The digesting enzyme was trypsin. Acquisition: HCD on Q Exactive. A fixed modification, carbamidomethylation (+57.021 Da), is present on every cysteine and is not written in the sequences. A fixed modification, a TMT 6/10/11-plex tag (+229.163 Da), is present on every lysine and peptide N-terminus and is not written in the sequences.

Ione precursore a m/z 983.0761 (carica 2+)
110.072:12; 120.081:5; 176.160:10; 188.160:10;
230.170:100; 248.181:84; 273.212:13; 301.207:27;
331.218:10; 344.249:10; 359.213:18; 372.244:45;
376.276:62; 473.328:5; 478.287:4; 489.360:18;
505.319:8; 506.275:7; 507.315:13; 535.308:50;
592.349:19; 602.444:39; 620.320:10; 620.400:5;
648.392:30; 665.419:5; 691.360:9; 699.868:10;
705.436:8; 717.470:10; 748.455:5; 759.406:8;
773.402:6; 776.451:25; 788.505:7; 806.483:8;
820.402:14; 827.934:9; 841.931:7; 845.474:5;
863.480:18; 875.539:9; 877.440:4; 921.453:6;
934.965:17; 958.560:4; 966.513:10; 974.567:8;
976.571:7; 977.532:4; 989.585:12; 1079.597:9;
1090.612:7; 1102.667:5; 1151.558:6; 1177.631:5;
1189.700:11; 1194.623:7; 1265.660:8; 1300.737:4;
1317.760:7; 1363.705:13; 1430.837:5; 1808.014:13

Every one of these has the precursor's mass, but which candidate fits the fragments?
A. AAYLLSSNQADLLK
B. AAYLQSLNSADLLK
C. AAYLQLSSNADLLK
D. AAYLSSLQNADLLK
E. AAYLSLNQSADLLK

AAYLQSLNSADLLK (B).

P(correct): 99%
Peak assignments: whole tag = 230.17, a(1) = 273.21, b(1) = 301.21, a(2) = 344.25, b(2) = 372.24, y(1) = 376.28, y(2) = 489.36, a(3) = 507.32, b(3) = 535.31, y(3) = 602.44, a(4) = 620.40, b(4) = 648.39, y(4) = 717.47, a(5) = 748.46, b(5) = 776.45, y(5) = 788.51, b(6)-H2O = 845.47, b(6) = 863.48, y(6) = 875.54, b(7)-H2O = 958.56, parent-NH3(2+) = 974.57, b(7) = 976.57, y(7) = 989.59, b(8) = 1090.61, y(8) = 1102.67, b(9) = 1177.63, y(9) = 1189.70, y(10)-NH3 = 1300.74, y(10) = 1317.76, b(11) = 1363.71, y(11) = 1430.84